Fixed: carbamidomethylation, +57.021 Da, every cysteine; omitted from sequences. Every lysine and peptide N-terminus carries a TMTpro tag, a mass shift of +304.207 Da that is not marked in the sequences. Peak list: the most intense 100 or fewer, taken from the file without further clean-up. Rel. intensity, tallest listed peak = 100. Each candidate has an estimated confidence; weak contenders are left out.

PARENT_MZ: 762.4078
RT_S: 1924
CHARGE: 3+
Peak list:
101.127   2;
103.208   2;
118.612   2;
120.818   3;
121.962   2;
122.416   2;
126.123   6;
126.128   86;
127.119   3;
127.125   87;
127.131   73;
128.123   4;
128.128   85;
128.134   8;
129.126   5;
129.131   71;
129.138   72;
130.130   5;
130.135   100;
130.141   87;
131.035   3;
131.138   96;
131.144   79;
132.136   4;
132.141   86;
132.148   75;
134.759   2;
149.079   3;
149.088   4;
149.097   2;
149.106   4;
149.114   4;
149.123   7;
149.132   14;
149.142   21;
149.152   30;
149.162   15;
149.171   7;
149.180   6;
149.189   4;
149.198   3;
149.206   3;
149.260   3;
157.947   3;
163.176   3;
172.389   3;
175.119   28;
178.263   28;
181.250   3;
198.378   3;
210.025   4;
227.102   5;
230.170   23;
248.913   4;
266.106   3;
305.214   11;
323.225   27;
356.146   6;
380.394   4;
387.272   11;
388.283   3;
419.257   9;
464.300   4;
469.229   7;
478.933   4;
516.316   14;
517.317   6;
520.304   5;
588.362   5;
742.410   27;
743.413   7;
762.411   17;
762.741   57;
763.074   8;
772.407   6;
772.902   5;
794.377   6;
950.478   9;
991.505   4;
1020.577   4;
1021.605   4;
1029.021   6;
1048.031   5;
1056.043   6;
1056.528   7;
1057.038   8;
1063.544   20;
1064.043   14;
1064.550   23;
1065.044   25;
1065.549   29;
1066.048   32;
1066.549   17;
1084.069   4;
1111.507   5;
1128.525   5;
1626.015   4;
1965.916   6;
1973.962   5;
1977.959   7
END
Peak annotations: 130.135 -> reporter, 131.138 -> reporter, 130.141 -> reporter, 127.125 -> reporter, 132.141 -> reporter, 126.128 -> reporter, 128.128 -> reporter, 131.144 -> reporter, 132.148 -> reporter, 127.131 -> reporter, 129.138 -> reporter, 129.131 -> reporter, 175.119 -> y1, 742.410 -> y6, 762.411 -> prec^3+, 516.316 -> y4, 305.214 -> cleaved tag, 387.272 -> y3, 419.257 -> b1, 128.134 -> reporter, 743.413 -> y6 13C, 469.229 -> PEEL internal, 1056.043 -> b13^2+, 794.377 -> b4, 772.407 -> b8^2+, 126.123 -> reporter, 517.317 -> y4 13C, 356.146 -> PEE internal, 520.304 -> b2, 130.130 -> reporter, 1111.507 -> b7, 129.126 -> reporter, 132.136 -> reporter, 128.123 -> reporter, 127.119 -> reporter
Suggested sequence: NTCNSTEKPEELVR (0.99)
Molecular formula: C83[13C]14H163N23[15N]4O33S | Backbone bonds with an ion: 8 of 13 | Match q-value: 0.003 | Source protein: CapZ-interacting protein (Rcsd1, Q3UZA1) | Observed mass: 2284.202 Da | Residues the ladder does not order: C3-N4, S5-E7, P9-E10, L12-V13

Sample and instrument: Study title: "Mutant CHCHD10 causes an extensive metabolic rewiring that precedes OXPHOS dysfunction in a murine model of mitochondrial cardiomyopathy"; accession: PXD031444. Origin (species): Mus musculus. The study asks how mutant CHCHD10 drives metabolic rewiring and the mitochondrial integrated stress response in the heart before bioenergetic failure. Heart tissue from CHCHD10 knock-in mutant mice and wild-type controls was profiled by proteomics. The sample: material: heart. Proteolysis was carried out with trypsin. Measured on Orbitrap Fusion Lumos (HCD).